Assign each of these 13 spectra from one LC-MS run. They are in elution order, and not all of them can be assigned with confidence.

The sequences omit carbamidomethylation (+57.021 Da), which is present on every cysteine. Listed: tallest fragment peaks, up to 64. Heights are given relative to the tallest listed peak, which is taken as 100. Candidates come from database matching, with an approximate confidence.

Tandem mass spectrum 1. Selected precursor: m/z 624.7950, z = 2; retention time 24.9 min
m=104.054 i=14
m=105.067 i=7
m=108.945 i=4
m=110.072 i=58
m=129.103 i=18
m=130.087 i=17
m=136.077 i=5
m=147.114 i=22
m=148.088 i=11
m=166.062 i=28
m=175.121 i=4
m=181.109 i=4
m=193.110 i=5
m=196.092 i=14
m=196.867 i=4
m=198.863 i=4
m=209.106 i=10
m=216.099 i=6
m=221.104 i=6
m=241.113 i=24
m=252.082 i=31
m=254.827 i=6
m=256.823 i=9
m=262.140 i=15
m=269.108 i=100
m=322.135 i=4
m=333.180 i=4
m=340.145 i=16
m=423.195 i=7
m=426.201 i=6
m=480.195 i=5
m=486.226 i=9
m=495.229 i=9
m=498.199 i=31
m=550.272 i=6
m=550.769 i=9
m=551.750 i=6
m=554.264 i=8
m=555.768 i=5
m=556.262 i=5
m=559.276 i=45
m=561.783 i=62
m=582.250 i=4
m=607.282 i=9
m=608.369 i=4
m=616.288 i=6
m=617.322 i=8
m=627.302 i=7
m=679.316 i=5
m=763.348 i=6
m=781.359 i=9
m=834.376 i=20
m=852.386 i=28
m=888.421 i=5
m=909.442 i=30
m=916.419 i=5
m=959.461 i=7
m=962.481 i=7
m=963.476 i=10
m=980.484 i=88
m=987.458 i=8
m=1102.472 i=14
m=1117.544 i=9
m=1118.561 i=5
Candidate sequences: none found

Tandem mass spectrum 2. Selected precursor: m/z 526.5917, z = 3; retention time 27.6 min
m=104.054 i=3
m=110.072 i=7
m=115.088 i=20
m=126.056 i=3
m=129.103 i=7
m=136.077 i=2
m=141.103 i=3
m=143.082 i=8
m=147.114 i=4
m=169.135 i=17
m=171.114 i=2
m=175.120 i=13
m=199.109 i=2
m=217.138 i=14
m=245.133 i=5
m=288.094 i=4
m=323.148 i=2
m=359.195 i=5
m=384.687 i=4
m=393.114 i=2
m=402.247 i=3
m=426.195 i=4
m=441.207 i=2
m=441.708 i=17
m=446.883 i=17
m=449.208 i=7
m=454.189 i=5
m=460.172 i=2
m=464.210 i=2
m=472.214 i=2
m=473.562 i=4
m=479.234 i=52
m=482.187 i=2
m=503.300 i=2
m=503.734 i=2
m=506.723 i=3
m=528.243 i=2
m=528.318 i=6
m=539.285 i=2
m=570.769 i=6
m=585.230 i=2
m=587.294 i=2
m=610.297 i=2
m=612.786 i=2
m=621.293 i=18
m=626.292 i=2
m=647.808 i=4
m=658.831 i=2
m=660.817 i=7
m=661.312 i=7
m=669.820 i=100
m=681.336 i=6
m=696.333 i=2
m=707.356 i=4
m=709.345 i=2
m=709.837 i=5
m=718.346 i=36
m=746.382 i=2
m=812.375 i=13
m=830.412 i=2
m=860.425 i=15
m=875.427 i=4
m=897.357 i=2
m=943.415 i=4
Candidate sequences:
* AAPPTKDEENTGGIR + a sodium ion in place of a proton (+21.982 Da) (site open), 0.90
Protein match: Protein SUR7 (SUR7, Q5A4M8)
Explained peaks: 175.120 is y1+ | 402.247 is y4+ | 503.300 is y5+ | 384.687 is y7++ | 449.208 is y8++ | 506.723 is y9++ | 570.769 is y10++ | 621.293 is y11++ | 669.820 is y12++ | 446.883 is y12+++ | 718.346 is y13++ | 479.234 is y13+++ | 143.082 is b2+ | 612.786 is y11-NH3++ | 660.817 is y12-H2O++ | 661.312 is y12-NH3++ | 709.345 is y13-H2O++ | 709.837 is y13-NH3++ | 943.415 is b9-H2O+ | 472.214 is b9-H2O++ | 115.088 is a2+ | 171.114 is int(GI) | 199.109 is int(PT) | 539.285 is int(PPTKD)

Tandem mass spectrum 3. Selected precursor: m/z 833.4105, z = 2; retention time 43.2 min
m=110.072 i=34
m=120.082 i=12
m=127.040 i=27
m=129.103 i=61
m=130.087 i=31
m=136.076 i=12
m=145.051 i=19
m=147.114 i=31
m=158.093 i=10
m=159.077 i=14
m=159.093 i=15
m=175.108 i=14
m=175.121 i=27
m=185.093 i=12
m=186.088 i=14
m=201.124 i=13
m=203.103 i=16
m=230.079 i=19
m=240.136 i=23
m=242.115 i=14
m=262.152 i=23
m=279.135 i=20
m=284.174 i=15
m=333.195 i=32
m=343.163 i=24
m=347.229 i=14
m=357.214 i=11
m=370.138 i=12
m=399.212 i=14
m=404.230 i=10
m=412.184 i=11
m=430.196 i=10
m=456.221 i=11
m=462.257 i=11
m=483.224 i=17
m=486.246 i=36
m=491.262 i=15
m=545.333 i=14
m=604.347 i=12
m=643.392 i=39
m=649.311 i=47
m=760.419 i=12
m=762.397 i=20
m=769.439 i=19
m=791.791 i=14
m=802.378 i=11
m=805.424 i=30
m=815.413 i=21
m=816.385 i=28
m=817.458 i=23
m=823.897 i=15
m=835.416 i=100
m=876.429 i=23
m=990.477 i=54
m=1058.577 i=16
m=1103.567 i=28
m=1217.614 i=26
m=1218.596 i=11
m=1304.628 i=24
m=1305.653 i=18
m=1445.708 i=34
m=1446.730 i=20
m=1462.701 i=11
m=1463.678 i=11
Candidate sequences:
* TTGTSNLNNIYSHSR as its M+1 isotope, 0.99
Modified residues: none
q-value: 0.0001
Protein match: ACB domain-containing protein (CAALFM_C302120WA, A0A1D8PJD5)
Explained peaks: 175.121 is y1+ | 262.152 is y2+ | 399.212 is y3+ | 486.246 is y4+ | 649.311 is y5+ | 762.397 is y6+ | 876.429 is y7+ | 990.477 is y8+ | 1103.567 is y9+ | 1217.614 is y10+ | 1304.628 is y11+ | 1462.701 is y13+ | 203.103 is b2+ | 158.093 is y1-NH3+ | 1445.708 is y13-NH3+ | 185.093 is b2-H2O+ | 242.115 is b3-H2O+ | 343.163 is b4-H2O+ | 430.196 is b5-H2O+ | 175.108 is a2+ | 823.897 is precursor-H2O++ | 456.221 is int(NLNN) | 110.072 is immonium H | 136.076 is immonium Y

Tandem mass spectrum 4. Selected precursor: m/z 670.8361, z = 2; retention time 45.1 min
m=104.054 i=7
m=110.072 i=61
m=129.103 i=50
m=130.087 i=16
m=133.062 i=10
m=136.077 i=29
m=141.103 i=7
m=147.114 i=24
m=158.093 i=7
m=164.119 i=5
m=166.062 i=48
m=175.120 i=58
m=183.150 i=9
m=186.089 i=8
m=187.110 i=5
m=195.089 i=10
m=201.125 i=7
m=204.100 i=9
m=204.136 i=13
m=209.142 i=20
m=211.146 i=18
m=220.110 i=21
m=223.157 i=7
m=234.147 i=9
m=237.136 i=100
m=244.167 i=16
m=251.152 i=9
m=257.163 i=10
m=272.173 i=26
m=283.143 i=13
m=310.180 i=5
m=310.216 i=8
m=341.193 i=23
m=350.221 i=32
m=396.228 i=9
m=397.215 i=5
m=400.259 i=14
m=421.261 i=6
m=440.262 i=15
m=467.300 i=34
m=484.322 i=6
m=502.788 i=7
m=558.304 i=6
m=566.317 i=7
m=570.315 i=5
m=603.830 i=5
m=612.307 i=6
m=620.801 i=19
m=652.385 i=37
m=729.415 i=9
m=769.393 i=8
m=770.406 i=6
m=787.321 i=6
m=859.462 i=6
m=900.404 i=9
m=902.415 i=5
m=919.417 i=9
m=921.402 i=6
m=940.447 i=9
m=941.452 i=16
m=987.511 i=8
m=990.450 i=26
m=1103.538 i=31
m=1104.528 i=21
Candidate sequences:
* VHLACFGDVHGK as its M+1 isotope, 0.99
Modified residues: only the fixed ones
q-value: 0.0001
Protein match: AB hydrolase-1 domain-containing protein (CAALFM_C600250WA, A0A1D8PPA2)
Explained peaks: 147.114 is y1+ | 204.136 is y2+ | 341.193 is y3+ | 440.262 is y4+ | 612.307 is y6+ | 919.417 is y8+ | 990.450 is y9+ | 1103.538 is y10+ | 620.801 is y11++ | 237.136 is b2+ | 350.221 is b3+ | 421.261 is b4+ | 900.404 is b8+ | 129.103 is y1-H2O+ | 130.087 is y1-NH3+ | 187.110 is y2-NH3+ | 209.142 is a2+ | 110.072 is immonium H

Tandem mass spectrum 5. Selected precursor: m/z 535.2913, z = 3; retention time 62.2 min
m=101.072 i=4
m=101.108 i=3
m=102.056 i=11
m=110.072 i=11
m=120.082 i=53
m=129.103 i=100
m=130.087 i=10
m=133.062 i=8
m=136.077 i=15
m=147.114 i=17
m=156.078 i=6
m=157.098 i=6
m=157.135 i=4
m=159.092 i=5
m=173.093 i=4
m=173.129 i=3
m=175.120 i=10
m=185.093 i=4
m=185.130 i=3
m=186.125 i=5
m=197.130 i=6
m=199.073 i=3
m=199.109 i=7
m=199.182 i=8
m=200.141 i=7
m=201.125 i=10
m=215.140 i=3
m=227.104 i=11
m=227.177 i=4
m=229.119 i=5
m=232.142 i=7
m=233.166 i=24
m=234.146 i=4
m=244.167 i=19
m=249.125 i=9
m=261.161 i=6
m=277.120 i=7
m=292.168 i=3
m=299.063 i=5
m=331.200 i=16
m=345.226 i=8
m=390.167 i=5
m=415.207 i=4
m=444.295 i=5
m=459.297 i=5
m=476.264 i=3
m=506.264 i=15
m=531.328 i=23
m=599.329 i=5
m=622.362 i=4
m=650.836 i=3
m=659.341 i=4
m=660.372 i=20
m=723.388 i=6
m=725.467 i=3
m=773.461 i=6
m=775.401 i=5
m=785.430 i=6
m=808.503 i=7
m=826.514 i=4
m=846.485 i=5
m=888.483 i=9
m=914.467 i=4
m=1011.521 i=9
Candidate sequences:
* GVKEDGKDIESVIGR as its M+2 isotope, 0.99
Modified residues: none
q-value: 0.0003
Protein match: MICOS complex subunit MIC60 (MIC60, Q5A044)
Explained peaks: 175.120 is y1+ | 232.142 is y2+ | 345.226 is y3+ | 444.295 is y4+ | 531.328 is y5+ | 660.372 is y6+ | 773.461 is y7+ | 888.483 is y8+ | 659.341 is y12++ | 723.388 is y13++ | 157.098 is b2+ | 415.207 is b8++ | 199.109 is b4-NH3++ | 129.103 is a2+ | 101.108 is immonium K | 102.056 is immonium E

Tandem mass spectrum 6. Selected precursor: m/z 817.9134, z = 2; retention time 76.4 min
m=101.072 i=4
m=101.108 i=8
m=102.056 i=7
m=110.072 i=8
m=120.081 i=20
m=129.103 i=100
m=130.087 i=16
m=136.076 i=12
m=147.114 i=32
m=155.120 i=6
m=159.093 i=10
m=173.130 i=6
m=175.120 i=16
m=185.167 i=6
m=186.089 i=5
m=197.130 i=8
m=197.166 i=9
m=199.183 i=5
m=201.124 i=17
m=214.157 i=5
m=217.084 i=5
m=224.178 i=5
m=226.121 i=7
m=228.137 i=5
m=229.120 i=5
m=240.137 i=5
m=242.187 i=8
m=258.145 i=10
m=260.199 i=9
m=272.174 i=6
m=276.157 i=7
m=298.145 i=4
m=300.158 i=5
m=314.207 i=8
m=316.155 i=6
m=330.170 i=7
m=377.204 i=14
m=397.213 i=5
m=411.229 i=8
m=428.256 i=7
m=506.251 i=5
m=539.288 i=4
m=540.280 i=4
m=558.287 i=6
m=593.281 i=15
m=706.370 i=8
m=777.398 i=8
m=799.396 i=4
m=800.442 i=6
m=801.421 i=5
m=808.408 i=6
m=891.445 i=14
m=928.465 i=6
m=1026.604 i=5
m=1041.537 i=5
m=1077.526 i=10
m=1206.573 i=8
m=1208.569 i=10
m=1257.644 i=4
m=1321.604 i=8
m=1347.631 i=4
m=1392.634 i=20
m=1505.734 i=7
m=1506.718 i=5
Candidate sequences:
* KLADEWNALSETEK as its M+1 isotope, 0.99
Modified residues: none
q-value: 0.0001
Protein match: Gcf1p (GCF1, Q59QB8)
Explained peaks: 147.114 is y1+ | 276.157 is y2+ | 377.204 is y3+ | 506.251 is y4+ | 593.281 is y5+ | 706.370 is y6+ | 777.398 is y7+ | 891.445 is y8+ | 1077.526 is y9+ | 1206.573 is y10+ | 1321.604 is y11+ | 1392.634 is y12+ | 1505.734 is y13+ | 242.187 is b2+ | 428.256 is b4+ | 928.465 is b8+ | 1041.537 is b9+ | 129.103 is y1-H2O+ | 130.087 is y1-NH3+ | 258.145 is y2-H2O+ | 224.178 is b2-H2O+ | 411.229 is b4-NH3+ | 539.288 is b5-H2O+ | 540.280 is b5-NH3+ | 101.108 is a1+ | 808.408 is precursor-H2O++ | 173.130 is int(LS-CO) | 186.089 is int(NA) | 201.124 is int(LS) | 217.084 is int(SE) | 300.158 is int(LAD) | 330.170 is int(LSE) | 102.056 is immonium E | 159.093 is immonium W

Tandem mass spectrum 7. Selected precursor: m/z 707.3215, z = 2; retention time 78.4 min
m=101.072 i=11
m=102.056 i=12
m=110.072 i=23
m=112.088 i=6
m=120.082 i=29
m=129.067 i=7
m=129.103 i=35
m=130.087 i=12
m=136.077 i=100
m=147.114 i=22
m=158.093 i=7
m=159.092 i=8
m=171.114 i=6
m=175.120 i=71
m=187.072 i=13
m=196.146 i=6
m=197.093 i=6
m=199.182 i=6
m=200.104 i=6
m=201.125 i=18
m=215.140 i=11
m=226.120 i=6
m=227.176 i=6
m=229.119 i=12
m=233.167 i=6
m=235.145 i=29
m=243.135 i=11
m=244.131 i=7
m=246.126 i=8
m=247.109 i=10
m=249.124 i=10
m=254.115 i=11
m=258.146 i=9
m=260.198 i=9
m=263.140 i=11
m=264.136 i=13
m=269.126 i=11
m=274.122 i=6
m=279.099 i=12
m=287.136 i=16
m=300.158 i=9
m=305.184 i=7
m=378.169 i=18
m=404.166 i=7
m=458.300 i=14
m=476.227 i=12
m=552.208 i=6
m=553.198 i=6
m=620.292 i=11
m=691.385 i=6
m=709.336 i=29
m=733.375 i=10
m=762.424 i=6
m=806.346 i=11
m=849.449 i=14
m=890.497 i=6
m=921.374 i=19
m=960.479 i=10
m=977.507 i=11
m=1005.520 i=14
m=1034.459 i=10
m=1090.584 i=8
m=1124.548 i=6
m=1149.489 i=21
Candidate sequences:
* VYDIDNTDWDR as its M+2 isotope, 0.90
Modified residues: none
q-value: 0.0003
Protein match: Cwh43p (CWH43, A0A1D8PRY4)
Explained peaks: 175.120 is y1+ | 476.227 is y3+ | 806.346 is y6+ | 921.374 is y7+ | 1034.459 is y8+ | 1149.489 is y9+ | 263.140 is b2+ | 378.169 is b3+ | 158.093 is y1-NH3+ | 235.145 is a2+ | 112.088 is immonium R-NH3 | 136.077 is immonium Y | 159.092 is immonium W

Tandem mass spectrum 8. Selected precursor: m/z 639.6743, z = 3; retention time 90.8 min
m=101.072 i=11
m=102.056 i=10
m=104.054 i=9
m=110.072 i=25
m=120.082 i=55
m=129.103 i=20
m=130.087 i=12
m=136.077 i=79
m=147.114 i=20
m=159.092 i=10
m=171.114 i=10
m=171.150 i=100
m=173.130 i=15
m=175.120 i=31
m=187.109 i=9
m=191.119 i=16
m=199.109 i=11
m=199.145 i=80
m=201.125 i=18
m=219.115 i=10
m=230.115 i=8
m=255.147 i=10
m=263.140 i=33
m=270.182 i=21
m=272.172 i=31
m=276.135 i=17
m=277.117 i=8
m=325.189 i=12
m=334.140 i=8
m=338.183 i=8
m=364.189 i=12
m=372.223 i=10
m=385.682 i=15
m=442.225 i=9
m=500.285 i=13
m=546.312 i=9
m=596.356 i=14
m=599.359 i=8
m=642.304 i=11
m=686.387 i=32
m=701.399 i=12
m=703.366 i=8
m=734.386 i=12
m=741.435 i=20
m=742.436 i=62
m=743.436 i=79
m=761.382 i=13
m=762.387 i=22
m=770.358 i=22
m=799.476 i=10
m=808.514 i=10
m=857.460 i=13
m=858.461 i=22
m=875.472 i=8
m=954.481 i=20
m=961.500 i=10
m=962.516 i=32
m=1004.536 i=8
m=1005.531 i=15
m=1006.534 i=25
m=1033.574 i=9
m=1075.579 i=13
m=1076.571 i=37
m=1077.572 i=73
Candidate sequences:
* RADQGNQLAYLSVVEPR as its M+1 isotope, 0.99
Modified residues: none
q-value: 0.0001
Protein match: Probable NADPH dehydrogenase (CAALFM_C601420CA, Q5A4J9)
Explained peaks: 175.120 is y1+ | 272.172 is y2+ | 500.285 is y4+ | 599.359 is y5+ | 686.387 is y6+ | 799.476 is y7+ | 1033.574 is y9+ | 642.304 is b6+ | 770.358 is b7+ | 385.682 is b7++ | 442.225 is b8++ | 954.481 is b9+ | 255.147 is y2-NH3+ | 364.189 is int(YLS) | 101.072 is immonium Q | 102.056 is immonium E | 136.077 is immonium Y

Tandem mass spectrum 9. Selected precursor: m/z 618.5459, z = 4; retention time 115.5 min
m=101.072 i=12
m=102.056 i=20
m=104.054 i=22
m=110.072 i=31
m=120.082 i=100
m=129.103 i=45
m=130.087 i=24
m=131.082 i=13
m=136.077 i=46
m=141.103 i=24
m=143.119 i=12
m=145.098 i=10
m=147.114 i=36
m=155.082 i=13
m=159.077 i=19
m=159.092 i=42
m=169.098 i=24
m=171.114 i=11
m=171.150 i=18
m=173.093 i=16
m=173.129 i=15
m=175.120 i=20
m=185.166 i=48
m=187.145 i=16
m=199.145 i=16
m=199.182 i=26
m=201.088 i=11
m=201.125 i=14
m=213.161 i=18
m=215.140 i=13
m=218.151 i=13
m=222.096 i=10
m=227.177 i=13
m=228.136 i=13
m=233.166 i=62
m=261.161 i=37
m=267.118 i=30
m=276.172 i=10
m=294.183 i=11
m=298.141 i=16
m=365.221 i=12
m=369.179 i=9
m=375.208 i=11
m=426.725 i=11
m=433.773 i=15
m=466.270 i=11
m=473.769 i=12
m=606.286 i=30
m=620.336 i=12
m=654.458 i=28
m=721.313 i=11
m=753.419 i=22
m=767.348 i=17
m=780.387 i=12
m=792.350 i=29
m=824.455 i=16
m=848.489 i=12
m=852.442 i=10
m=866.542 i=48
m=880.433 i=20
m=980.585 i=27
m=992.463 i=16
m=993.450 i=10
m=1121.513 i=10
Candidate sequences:
* TGWLDHGIPAEATESIADHMYR as its M+1 isotope, 0.90
Modified residues: none
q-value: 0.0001
Protein match: 5'-deoxynucleotidase (CAALFM_CR03020CA, Q5A1X9)
Explained peaks: 175.120 is y1+ | 606.286 is y4+ | 721.313 is y5+ | 792.350 is y6+ | 992.463 is y8+ | 1121.513 is y9+ | 159.077 is b2+ | 767.348 is b7+ | 880.433 is b8+ | 131.082 is a2+ | 852.442 is a8+ | 298.141 is int(PAE) | 369.179 is int(PAEA) | 102.056 is immonium E | 104.054 is immonium M | 110.072 is immonium H | 136.077 is immonium Y | 159.092 is immonium W

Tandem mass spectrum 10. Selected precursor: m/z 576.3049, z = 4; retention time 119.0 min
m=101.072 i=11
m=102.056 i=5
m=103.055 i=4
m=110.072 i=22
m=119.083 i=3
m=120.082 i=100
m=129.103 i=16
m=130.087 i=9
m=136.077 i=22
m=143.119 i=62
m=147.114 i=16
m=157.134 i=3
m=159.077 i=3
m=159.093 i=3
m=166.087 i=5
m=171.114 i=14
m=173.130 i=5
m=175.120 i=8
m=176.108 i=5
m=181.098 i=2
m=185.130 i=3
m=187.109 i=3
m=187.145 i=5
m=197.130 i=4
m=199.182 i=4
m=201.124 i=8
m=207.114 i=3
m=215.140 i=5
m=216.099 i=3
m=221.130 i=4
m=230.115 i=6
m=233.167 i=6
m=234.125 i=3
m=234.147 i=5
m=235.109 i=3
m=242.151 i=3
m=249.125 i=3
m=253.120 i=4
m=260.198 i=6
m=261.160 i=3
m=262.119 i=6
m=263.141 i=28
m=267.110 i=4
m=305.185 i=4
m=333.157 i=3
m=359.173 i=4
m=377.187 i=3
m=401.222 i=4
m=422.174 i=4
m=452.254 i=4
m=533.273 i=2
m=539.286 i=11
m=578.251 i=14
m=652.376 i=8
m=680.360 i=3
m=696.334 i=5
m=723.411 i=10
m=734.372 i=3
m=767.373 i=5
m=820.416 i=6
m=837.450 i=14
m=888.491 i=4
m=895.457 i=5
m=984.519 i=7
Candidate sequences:
* GLFTQIHEVIEHSQYQELK as its M+3 isotope, 0.90
Modified residues: none
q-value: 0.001
Protein match: Nuclear pore complex protein Nup85 (NUP85, Q5ANL4)
Explained peaks: 147.114 is y1+ | 260.198 is y2+ | 680.360 is y5+ | 895.457 is y7+ | 820.416 is y13++ | 171.114 is b2+ | 129.103 is y1-H2O+ | 130.087 is y1-NH3+ | 401.222 is b4-H2O+ | 143.119 is a2+ | 216.099 is int(SQ) | 221.130 is int(FT-CO) | 230.115 is int(TQ) | 233.167 is int(LF-CO) | 242.151 is int(QI) | 249.125 is int(FT) | 261.160 is int(LF) | 267.110 is int(HE) | 359.173 is int(FTQ-H2O) | 377.187 is int(FTQ) | 101.072 is immonium Q | 102.056 is immonium E | 110.072 is immonium H | 120.082 is immonium F | 136.077 is immonium Y

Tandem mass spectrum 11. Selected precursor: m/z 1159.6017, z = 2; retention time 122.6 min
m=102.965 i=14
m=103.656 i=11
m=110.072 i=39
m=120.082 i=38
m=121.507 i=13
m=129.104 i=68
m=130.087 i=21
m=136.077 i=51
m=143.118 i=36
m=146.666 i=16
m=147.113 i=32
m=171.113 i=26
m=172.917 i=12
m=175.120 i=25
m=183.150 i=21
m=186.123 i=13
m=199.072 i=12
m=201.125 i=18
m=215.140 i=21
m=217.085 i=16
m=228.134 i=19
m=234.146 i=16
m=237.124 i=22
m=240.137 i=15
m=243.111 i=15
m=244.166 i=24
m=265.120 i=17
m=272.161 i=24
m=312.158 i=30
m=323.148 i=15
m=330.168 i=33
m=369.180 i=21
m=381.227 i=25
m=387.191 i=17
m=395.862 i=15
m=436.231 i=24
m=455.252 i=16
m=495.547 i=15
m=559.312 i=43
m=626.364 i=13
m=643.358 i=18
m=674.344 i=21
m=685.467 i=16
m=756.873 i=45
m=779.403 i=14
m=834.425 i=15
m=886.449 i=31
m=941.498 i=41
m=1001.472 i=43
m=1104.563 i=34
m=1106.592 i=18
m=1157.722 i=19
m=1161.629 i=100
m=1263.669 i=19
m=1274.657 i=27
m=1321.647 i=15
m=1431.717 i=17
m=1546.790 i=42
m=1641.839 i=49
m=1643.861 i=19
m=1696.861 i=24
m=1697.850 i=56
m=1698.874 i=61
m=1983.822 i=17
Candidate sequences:
* GITYNQPLGLFIN[Deamidated]NEYVHPK, 0.95
Modified residues: deamidation on N13
Mass error: +6.3 ppm
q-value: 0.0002
Protein match: Aldehyde dehydrogenase (NAD(P)(+)) (ALD5, A0A1D8PGT5)
Explained peaks: 147.113 is y1+ | 244.166 is y2+ | 381.227 is y3+ | 643.358 is y5+ | 886.449 is y7+ | 1001.472 is y8+ | 171.113 is b2+ | 272.161 is b3+ | 1546.790 is b14+ | 129.104 is y1-H2O+ | 130.087 is y1-NH3+ | 143.118 is a2+ | 110.072 is immonium H | 120.082 is immonium F | 136.077 is immonium Y

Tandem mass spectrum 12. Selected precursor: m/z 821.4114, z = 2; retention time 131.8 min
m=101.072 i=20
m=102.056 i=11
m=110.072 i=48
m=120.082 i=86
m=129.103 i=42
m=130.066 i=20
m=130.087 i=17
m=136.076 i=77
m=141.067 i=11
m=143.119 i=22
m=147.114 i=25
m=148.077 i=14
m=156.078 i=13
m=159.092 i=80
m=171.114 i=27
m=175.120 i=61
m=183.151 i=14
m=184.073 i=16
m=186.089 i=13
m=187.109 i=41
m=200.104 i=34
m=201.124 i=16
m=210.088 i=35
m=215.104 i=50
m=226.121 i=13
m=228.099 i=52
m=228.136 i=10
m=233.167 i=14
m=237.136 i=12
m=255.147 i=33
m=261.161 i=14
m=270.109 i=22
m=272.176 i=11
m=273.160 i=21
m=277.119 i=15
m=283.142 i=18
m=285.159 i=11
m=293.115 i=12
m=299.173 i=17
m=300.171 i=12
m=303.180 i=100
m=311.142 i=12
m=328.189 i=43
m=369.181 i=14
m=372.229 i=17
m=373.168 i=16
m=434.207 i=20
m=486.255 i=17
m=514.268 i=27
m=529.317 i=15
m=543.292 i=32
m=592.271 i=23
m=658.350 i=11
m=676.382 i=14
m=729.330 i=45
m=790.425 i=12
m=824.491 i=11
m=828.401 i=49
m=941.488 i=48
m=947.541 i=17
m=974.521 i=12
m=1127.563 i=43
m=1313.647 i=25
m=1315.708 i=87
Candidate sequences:
* DVIWWLVHSSDQR as its M+1 isotope, 0.90
Modified residues: none
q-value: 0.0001
Protein match: General negative regulator of transcription subunit 1 (CDC39, A0A1D8PQD2)
Explained peaks: 175.120 is y1+ | 303.180 is y2+ | 592.271 is y5+ | 729.330 is y6+ | 828.401 is y7+ | 941.488 is y8+ | 1127.563 is y9+ | 1313.647 is y10+ | 215.104 is b2+ | 328.189 is b3+ | 514.268 is b4+ | 187.109 is a2+ | 486.255 is int(IWW) | 101.072 is immonium Q | 110.072 is immonium H | 159.092 is immonium W

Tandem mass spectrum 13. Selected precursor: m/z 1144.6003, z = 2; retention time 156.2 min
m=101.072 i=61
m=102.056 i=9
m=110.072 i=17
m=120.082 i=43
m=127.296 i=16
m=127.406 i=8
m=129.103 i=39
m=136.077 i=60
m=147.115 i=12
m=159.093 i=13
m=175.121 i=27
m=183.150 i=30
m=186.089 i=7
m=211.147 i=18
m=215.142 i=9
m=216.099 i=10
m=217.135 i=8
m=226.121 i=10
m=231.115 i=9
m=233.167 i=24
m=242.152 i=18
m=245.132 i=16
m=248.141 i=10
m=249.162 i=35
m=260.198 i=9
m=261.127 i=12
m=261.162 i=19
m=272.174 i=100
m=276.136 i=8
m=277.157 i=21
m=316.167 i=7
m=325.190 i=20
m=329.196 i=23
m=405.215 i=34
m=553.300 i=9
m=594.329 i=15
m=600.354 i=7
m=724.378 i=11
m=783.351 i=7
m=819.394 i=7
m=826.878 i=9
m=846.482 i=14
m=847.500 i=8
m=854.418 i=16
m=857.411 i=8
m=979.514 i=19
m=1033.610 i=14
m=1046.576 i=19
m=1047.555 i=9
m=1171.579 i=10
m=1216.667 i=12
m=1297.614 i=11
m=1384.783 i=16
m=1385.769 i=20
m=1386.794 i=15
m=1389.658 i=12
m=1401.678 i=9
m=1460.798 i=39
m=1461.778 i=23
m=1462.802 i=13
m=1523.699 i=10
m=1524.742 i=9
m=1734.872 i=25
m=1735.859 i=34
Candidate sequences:
* YLQFPINLESNLMEGNYIK as its M+2 isotope, 0.90
Modified residues: none
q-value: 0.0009
Protein match: Proteasome regulatory particle lid subunit (RPN12, Q59SD0)
Explained peaks: 147.115 is y1+ | 260.198 is y2+ | 594.329 is y5+ | 854.418 is y7+ | 1297.614 is y11+ | 1524.742 is y13+ | 1734.872 is y15+ | 277.157 is b2+ | 405.215 is b3+ | 129.103 is y1-H2O+ | 249.162 is a2+ | 325.190 is int(PIN) | 101.072 is immonium Q | 102.056 is immonium E | 120.082 is immonium F | 136.077 is immonium Y

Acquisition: Sampled organism(s): Candida albicans. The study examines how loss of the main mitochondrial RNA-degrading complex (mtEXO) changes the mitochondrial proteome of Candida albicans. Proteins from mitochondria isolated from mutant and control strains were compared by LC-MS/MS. Conditions of this sample: material: isolated mitochondria; extract: FASP trypsin digest. The protein sample was treated with trypsin for digestion. Instrument = LTQ Orbitrap Elite; fragmentation = HCD.